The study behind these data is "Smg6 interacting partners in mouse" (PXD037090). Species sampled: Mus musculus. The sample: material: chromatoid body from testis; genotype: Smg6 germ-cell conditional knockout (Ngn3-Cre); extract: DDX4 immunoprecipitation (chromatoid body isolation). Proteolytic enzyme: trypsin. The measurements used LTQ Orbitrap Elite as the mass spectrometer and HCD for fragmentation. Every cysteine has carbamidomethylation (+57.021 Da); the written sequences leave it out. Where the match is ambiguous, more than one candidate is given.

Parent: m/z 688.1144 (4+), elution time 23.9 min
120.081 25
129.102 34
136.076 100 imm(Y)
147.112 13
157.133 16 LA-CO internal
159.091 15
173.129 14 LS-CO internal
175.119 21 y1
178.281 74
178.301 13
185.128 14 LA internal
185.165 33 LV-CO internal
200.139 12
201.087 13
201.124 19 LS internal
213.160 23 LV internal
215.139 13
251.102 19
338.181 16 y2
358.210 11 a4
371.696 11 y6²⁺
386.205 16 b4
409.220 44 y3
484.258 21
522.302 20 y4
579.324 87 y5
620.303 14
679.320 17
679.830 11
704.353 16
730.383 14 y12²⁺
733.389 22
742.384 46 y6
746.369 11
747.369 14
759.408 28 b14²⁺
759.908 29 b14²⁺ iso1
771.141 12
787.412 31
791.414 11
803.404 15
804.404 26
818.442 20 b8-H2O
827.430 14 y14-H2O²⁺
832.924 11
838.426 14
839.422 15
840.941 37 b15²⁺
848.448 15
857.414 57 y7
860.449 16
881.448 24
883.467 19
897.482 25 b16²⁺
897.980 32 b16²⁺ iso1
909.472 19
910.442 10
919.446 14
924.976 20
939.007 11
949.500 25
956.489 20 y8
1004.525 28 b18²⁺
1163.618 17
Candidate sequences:
1. ASNLLLSHKNPDQVYLVDYGLAYR [confident]
Molecular formula: C125H193N33O37
Calculated mass: 2748.4235 Da
Share of listed intensity explained: 54%
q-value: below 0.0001
Source protein: Serine/threonine-protein kinase VRK1 (Vrk1, Q80X41)
Species: Mus musculus
Observed mass: 2748.428 Da